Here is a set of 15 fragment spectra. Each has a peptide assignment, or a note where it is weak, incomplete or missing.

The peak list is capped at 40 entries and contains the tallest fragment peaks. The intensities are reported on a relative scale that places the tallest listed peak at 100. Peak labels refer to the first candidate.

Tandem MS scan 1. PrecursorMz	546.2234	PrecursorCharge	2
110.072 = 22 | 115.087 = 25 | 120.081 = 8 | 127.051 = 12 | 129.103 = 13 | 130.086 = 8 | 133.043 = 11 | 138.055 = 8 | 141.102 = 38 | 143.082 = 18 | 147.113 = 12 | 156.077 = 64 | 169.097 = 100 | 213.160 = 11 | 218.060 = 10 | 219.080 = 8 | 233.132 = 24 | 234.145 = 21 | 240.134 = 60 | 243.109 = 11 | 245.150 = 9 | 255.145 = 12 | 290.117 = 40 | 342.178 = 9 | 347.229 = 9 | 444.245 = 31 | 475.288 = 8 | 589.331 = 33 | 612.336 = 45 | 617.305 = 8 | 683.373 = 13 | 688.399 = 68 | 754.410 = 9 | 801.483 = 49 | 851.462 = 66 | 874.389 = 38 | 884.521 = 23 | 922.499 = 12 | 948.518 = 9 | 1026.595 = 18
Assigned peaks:
  156.077 y1 +H
  255.145 y2 +V
  617.305 y5 +NTF
  874.389 y7 +PC[Carbamidomethyl]
  218.060 b2 +C[Carbamidomethyl]G
  133.043 a1
  110.072 imm. H
  120.081 imm. F
Leading candidate: C[Carbamidomethyl]GPC[Carbamidomethyl]NTFVH
Certainty: 0.99
PTMs: carbamidomethylation on C1 and carbamidomethylation on C4
Error: -0.2 ppm

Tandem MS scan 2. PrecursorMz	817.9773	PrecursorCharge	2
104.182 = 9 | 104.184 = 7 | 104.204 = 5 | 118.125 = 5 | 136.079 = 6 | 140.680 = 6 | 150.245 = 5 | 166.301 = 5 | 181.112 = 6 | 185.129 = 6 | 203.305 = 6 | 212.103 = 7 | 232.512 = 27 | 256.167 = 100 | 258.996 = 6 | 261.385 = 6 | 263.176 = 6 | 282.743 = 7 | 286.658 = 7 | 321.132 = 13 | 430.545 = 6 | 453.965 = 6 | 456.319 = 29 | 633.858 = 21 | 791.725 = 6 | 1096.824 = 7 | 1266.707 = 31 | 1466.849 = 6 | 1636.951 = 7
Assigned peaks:
  456.319 y4
  1266.707 y13
  633.858 y13²⁺
  185.129 b2 +LA
  256.167 b3 +A
  212.103 int. PN
Leading candidate: LAALPNSGPTASVPIVK
Certainty: 0.90
PTMs: none
Error: -0.2 ppm
Source protein: Meiosis regulator and mRNA stability factor 1 (Marf1, Q8BJ34)
Protein positions: 673-689
Species: Mus musculus

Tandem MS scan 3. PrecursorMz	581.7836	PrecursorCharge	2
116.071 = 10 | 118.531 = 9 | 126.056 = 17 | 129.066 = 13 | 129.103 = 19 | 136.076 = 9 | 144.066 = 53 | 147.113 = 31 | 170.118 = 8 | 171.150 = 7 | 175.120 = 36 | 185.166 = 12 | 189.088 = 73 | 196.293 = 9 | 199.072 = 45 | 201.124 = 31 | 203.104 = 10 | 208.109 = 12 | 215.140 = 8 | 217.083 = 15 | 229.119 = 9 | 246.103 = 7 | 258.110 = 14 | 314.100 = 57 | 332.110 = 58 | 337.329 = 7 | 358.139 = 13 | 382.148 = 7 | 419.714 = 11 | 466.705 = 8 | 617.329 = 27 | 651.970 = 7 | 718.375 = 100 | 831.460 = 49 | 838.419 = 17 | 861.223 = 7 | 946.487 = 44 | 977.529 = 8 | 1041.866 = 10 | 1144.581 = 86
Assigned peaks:
  147.113 y1 +K
  617.329 y5
  718.375 y6 +T
  831.460 y7 +L
  946.487 y8 +D
  217.083 b2 +DT
  332.110 b3 +D
  129.103 y1-H2O
  199.072 b2-H2O
  314.100 b3-H2O
  189.088 a2
  201.124 int. DL-CO
  215.140 int. LT
  229.119 int. DL
  358.139 int. NDQ
Leading candidate: DTDLTNDQIK
Certainty: 0.99
PTMs: none
Error: +1.1 ppm

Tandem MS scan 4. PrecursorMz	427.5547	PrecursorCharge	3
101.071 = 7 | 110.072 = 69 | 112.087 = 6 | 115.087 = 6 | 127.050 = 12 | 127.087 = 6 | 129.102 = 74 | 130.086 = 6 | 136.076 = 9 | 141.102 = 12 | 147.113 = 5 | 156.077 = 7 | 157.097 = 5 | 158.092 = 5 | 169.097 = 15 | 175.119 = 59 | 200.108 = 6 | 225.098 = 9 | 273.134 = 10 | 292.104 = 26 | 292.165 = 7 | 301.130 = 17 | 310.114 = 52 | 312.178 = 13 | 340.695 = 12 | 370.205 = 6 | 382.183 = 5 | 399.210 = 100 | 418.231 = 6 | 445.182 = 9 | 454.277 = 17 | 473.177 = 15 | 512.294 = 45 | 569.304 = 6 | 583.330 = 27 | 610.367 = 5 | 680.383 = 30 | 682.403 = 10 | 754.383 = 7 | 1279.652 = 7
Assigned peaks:
  175.119 y1 +R
  312.178 y2 +H
  399.210 y3 +S
  200.108 y3²⁺
  512.294 y4 +I
  583.330 y5 +A
  680.383 y6 +P
  340.695 y6²⁺
  370.205 y9³⁺ +HYK
  310.114 b3 +GDH
  473.177 b4 +Y
  158.092 y1-NH3
  382.183 y3-NH3
  292.104 b3-H2O
  445.182 a4
  141.102 int. PA-CO
  169.097 int. PA
  225.098 int. SH
  273.134 int. HY-CO
  292.165 int. YK
  301.130 int. HY
  110.072 imm. H
  112.087 imm. R-NH3
  136.076 imm. Y
Leading candidate: GDHYKPAISHR
Certainty: 0.99
PTMs: none
Error: +0.1 ppm
Source protein: Bone morphogenetic protein receptor type-2 (Bmpr2, O35607)
Protein positions: 322-332
Species: Mus musculus

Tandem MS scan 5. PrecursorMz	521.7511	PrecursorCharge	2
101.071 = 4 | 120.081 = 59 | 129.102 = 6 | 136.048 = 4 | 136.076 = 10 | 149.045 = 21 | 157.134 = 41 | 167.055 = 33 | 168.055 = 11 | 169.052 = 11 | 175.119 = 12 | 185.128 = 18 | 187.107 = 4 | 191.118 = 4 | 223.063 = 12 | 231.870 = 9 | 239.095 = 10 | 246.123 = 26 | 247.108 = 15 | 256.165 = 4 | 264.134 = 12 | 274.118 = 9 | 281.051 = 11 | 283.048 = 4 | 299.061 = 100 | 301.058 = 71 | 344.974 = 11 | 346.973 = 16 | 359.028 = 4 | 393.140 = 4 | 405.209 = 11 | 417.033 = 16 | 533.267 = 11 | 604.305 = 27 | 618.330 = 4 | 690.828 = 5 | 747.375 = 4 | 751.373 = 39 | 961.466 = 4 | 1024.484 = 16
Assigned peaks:
  175.119 y1 +R
  405.209 y3 +TE
  533.267 y4 +Q
  604.305 y5 +A
  751.373 y6 +F
  274.118 b2-H2O
  101.071 a1
  264.134 a2
  120.081 imm. F
  136.076 imm. Y
Leading candidate: QYFAQTER
Certainty: 0.99
PTMs: none
Error: -0.3 ppm
Source protein: Gem-associated protein 8 (Gemin8, Q8BHE1)
Protein positions: 141-148
Species: Mus musculus

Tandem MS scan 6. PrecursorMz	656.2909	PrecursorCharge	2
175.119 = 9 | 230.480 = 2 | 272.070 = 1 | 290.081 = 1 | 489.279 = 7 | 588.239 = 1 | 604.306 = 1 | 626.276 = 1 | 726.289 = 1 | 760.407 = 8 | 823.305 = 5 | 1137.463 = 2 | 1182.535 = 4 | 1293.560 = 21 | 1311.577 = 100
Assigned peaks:
  175.119 y1 +R
  489.279 y4 +GKE
  604.306 y5 +D
  760.407 y6 +R
  1182.535 y9 +C[Carbamidomethyl]FD
  290.081 b2 +EC[Carbamidomethyl]
  823.305 b6
  1137.463 b9 +GKE
  272.070 b2-H2O
  1311.577 p
Leading candidate: EC[Carbamidomethyl]FDRDGKER
Certainty: 0.99
PTMs: carbamidomethylation on C2
Error: -0.1 ppm
Source protein: Major vault protein (Mvp, Q9EQK5)
Protein positions: 181-190
Species: Mus musculus

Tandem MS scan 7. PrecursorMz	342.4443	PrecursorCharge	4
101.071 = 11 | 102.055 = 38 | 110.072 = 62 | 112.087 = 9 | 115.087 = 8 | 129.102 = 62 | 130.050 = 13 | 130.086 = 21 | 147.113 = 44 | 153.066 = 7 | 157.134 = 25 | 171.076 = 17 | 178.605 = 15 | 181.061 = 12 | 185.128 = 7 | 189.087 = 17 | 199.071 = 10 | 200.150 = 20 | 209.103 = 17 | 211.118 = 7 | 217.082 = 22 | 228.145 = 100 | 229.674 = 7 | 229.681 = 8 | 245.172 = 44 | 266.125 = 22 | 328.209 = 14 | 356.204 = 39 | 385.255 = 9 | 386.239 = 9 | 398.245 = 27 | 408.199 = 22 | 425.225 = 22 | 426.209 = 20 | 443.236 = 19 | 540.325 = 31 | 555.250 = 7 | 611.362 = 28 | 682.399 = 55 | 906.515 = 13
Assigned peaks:
  147.113 y1 +K
  540.325 y4 +HQK
  611.362 y5 +A
  682.399 y6 +A
  398.245 y7²⁺ +L
  228.145 b2 +RA
  356.204 b3 +Q
  178.605 b3²⁺
  443.236 b4 +S
  129.102 y1-H2O
  130.086 y1-NH3
  385.255 y3-H2O
  386.239 y3-NH3
  906.515 y8-H2O
  211.118 b2-NH3
  425.225 b4-H2O
  426.209 b4-NH3
  555.250 b5-NH3
  200.150 a2
  328.209 a3
  157.134 int. LA-CO
  185.128 int. LA
  189.087 int. SE-CO
  199.071 int. SE-H2O
  209.103 int. AH
  217.082 int. SE
  266.125 int. HQ
  408.199 int. AAHQ
  101.071 imm. Q
  102.055 imm. E
  110.072 imm. H
  112.087 imm. R-NH3
Leading candidate: RAQSELAAHQKK
Certainty: 0.99
PTMs: none
Error: +0.3 ppm
Source protein: Proteasome subunit alpha type-1 (Psma1, Q9R1P4)
Protein positions: 51-62
Species: Mus musculus

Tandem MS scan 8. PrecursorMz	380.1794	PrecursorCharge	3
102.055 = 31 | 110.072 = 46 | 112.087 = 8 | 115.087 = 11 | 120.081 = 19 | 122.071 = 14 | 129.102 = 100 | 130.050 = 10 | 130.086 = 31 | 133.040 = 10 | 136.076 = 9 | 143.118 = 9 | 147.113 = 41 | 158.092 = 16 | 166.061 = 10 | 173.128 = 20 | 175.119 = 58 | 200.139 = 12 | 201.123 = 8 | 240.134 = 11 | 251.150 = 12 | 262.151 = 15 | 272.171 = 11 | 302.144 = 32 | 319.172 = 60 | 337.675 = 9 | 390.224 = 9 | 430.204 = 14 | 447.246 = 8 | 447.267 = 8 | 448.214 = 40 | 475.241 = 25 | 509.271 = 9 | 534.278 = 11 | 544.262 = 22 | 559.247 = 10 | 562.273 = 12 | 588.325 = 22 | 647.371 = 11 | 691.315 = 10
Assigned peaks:
  175.119 y1 +R
  262.151 y2 +S
  319.172 y3 +G
  448.214 y4 +E
  475.241 b5
  562.273 b6 +S
  691.315 b7 +E
  158.092 y1-NH3
  302.144 y3-NH3
  430.204 y4-H2O
  559.247 y5-H2O
  544.262 b6-H2O
  447.246 a5
  534.278 a6
  102.055 imm. E
  112.087 imm. R-NH3
  120.081 imm. F
Leading candidate: GRGFGSEEGSR
Certainty: 0.99
PTMs: none
Error: +0.1 ppm
Source protein: RNA-binding protein 8A (Rbm8a, Q9CWZ3)
Protein positions: 37-47
Species: Mus musculus

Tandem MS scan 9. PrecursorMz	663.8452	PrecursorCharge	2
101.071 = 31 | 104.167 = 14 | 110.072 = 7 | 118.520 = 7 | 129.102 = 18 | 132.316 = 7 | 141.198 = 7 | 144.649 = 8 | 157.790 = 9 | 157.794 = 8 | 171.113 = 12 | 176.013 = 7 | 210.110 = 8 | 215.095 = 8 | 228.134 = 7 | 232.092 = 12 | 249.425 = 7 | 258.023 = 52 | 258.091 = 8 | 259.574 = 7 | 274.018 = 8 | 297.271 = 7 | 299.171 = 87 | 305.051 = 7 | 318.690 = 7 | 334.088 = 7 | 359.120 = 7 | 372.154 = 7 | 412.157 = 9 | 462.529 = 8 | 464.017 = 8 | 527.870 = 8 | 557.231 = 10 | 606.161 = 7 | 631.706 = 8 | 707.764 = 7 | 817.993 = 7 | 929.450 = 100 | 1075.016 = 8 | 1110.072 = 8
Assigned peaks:
  929.450 y8
  171.113 b2 +VA
  299.171 b3 +Q
  101.071 imm. Q
Leading candidate: VAQVPLAPEC[Carbamidomethyl]SR
Certainty: 0.90
PTMs: carbamidomethylation on C10
Error: -0.2 ppm
Source protein: Glypican-1 (Gpc1, Q9QZF2)
Protein positions: 236-247
Species: Mus musculus

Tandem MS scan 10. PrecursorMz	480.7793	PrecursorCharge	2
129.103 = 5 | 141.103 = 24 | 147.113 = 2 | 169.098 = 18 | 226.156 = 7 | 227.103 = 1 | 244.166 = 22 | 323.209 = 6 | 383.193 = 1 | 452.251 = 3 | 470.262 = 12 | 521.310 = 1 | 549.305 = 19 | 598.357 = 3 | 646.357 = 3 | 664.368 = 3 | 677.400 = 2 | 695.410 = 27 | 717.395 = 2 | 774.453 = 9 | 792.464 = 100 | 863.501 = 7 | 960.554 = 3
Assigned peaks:
  147.113 y1 +K
  244.166 y2 +P
  470.262 y4 +EP
  664.368 y6 +PP
  717.395 b7
  129.103 y1-H2O
  226.156 y2-H2O
  323.209 y3-H2O
  452.251 y4-H2O
  549.305 y5-H2O
  646.357 y6-H2O
  960.554 p
Leading candidate: AKPPPEPPK
Certainty: 0.50
Alternatives: APKPPEPPK (0.40)
The order of two neighbouring residues is in doubt.
Looks chimeric with: PAPPKPEPK [z=2] - b2 169.098, y5 598.357, y6 695.410, y7 792.464, y8 863.501

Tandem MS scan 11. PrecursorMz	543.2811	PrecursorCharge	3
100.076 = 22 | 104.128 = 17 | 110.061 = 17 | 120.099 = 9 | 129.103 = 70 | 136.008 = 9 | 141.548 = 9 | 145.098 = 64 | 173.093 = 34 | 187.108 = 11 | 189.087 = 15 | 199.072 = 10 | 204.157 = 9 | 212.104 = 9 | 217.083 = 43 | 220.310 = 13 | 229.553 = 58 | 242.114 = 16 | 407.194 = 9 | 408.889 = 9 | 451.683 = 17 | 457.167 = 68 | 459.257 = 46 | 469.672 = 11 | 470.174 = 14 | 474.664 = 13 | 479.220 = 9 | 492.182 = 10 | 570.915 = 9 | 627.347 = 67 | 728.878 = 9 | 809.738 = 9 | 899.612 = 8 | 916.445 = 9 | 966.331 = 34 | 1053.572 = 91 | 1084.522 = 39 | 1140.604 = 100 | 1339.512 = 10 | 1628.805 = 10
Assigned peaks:
  459.257 y4
  627.347 y6 +PA
  1053.572 y10
  1140.604 y11 +S
  173.093 b2 +AT
  129.103 y1-H2O
  242.114 b3-H2O
  145.098 a2
  187.108 int. VS
  189.087 int. TS
  199.072 int. SE-H2O
  212.104 int. PN
  217.083 int. SE
Leading candidate: ATSEVSPNSKPAPNTK
Certainty: 0.90
PTMs: none
Error: +0.1 ppm
Source protein: Parathyroid hormone-related protein (Pthlh, P22858)
Protein positions: 74-89
Species: Mus musculus

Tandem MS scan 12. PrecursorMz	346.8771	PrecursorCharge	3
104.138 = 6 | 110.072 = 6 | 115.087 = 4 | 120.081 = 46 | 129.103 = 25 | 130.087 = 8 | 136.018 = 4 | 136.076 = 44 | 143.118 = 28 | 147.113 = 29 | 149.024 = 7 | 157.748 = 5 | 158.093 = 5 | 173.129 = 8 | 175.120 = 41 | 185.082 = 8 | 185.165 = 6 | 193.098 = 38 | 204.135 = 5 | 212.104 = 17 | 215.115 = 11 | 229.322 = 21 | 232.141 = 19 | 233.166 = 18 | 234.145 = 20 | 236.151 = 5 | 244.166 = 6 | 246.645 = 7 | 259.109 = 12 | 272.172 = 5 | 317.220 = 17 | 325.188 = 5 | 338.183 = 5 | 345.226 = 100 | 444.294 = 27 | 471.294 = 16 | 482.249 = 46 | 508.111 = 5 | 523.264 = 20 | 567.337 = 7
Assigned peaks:
  175.120 y1 +R
  232.141 y2 +G
  345.226 y3 +I
  444.294 y4 +V
  482.249 b4
  158.093 y1-NH3
  215.115 y2-NH3
  236.151 b2-H2O
Leading candidate: RPNNLVIGR
Certainty: 0.99
PTMs: none
Error: +0.1 ppm
Source protein: Ribosome production factor 2 homolog (Rpf2, Q9JJ80)
Protein positions: 99-107
Species: Mus musculus

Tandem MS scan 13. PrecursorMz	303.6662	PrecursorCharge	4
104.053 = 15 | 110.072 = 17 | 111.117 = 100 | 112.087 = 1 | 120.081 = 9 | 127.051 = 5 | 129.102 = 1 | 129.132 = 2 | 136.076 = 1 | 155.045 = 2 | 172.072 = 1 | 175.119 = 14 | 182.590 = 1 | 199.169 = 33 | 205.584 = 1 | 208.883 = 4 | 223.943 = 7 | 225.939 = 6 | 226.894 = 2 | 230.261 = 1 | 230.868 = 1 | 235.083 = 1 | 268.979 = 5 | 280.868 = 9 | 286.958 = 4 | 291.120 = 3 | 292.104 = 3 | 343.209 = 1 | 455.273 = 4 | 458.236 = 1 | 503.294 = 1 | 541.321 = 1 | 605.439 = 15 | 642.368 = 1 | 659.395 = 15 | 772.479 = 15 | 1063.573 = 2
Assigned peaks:
  175.119 y1 +R
  659.395 y5
  772.479 y6 +L
  455.273 y7²⁺ +H
  541.321 y4-NH3
  642.368 y5-NH3
  503.294 y8-H2O²⁺
  1063.573 y9-NH3
  104.053 imm. M
  110.072 imm. H
  112.087 imm. R-NH3
Leading candidate: MGNHLTNLRR
Certainty: 0.90
PTMs: none
Error: +0.3 ppm

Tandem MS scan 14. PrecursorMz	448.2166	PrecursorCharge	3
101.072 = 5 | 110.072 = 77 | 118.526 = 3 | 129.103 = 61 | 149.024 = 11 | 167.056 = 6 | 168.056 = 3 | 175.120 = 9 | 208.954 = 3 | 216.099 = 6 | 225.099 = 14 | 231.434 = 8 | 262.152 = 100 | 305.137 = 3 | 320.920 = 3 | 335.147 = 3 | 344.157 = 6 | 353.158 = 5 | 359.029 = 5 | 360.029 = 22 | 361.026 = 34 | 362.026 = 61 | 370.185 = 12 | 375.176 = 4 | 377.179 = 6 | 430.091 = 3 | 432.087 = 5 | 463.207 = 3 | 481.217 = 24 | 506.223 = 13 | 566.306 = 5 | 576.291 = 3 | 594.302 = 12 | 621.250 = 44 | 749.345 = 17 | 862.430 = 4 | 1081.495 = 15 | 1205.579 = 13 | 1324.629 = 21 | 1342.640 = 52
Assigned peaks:
  175.120 y1 +R
  262.152 y2 +S
  377.179 y3 +D
  506.223 y4 +E
  621.250 y5 +D
  749.345 y6 +K
  375.176 y6²⁺
  862.430 y7 +L
  1205.579 y10 +SQQ
  225.099 b2 +HS
  353.158 b3 +Q
  481.217 b4 +Q
  594.302 b5 +L
  1081.495 b9
  335.147 b3-H2O
  463.207 b4-H2O
  576.291 b5-H2O
  566.306 a5
  1342.640 p
  216.099 int. SQ
  344.157 int. SQQ
  101.072 imm. Q
  110.072 imm. H
Leading candidate: HSQQLKDEDSR
Certainty: 0.99
PTMs: none
Error: +0.5 ppm
Source protein: Proliferation marker protein Ki-67 (Mki67, E9PVX6)
Protein positions: 320-330
Species: Mus musculus

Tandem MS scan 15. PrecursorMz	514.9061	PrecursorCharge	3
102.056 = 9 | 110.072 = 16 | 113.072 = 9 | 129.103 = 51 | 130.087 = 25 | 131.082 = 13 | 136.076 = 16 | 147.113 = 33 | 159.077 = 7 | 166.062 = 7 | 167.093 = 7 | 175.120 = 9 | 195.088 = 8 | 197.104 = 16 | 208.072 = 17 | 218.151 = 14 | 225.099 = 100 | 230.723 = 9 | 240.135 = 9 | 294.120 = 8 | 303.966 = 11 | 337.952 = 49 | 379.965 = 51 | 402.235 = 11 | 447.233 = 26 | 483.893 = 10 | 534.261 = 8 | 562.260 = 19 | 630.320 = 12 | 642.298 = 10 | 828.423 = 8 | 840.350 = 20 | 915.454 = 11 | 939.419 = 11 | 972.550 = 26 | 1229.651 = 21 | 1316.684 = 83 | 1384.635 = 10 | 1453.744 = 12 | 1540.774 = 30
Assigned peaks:
  175.120 y1 +R
  447.233 y4 +SQG
  562.260 y5 +D
  840.350 y7 +DY
  939.419 y8 +V
  534.261 y9²⁺ +K
  642.298 y11²⁺ +SE
  1384.635 y12 +T
  159.077 b2 +GT
  131.082 a2
  102.056 imm. E
  136.076 imm. Y
Leading candidate: GTTSEKVDYDSQGR
Certainty: 0.99
PTMs: none
Error: +0.4 ppm
Source protein: Teneurin-3 (Tenm3, Q9WTS6)
Protein positions: 1851-1864
Species: Mus musculus

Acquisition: The analysed material came from Mus musculus. Proteolysis was carried out with trypsin. The mass spectrometer used for acquisition was Q Exactive HF. Fragment peaks have been charge-reduced to 1+ wherever their charge could be determined.